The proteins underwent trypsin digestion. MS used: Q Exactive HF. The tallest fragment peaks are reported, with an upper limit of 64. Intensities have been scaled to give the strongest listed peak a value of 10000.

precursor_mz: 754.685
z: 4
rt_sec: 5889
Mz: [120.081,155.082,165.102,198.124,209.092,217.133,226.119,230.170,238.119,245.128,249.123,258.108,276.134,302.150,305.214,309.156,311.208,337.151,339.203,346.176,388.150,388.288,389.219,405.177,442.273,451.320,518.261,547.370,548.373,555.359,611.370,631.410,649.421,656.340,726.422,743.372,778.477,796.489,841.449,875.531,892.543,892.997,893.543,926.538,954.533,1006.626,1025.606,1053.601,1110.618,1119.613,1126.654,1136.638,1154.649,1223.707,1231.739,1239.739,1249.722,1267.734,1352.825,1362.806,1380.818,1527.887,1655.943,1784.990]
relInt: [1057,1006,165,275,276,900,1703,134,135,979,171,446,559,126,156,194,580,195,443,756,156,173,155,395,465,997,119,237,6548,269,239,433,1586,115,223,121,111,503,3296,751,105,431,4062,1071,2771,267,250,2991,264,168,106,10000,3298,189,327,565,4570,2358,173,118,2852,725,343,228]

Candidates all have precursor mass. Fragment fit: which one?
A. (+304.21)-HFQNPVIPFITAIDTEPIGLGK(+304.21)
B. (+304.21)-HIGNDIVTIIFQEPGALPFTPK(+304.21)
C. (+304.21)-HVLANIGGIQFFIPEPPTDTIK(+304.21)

(B)
Totals of matched b and y ions: 2 for A, 21 for B and 2 for C.

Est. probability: 99%
Peak assignments: 1136.638 -> b8-H2O+; 548.373 -> y2+; 1249.722 -> b9-H2O+; 893.543 -> y5+; 1154.649 -> b8+; 841.449 -> b5+; 1053.601 -> b7+; 1380.818 -> b10+; 954.533 -> b6+; 1267.734 -> b9+; 226.119 -> internal PGA; 649.421 -> y3+; 926.538 -> a6+; 120.081 -> F immonium; 155.082 -> internal PG; 451.320 -> y1+; 245.128 -> internal PF; 217.133 -> internal PF-CO; 346.176 -> internal PFT; 875.531 -> y5-H2O+; 1527.887 -> b11+; 1239.739 -> a9+; 276.134 -> internal FQ; 796.489 -> y4+; 442.273 -> b1+; 258.108 -> internal QE; 339.203 -> internal PGAL; 631.410 -> y3-H2O+; 892.997 -> b13++; 405.177 -> internal FQE; 1655.943 -> b12+; 1231.739 -> y9+; 555.359 -> b2+; 1006.626 -> y6+; 1110.618 -> b18++; 1025.606 -> a7+; 1784.990 -> b13+; 726.422 -> b4+; 1352.825 -> a10+; 249.123 -> internal FT; 305.214 -> tag ion; 389.219 -> internal IFQ; 518.261 -> internal IFQE; 1362.806 -> b10-H2O+; 778.477 -> y4-H2O+; 1126.654 -> a8+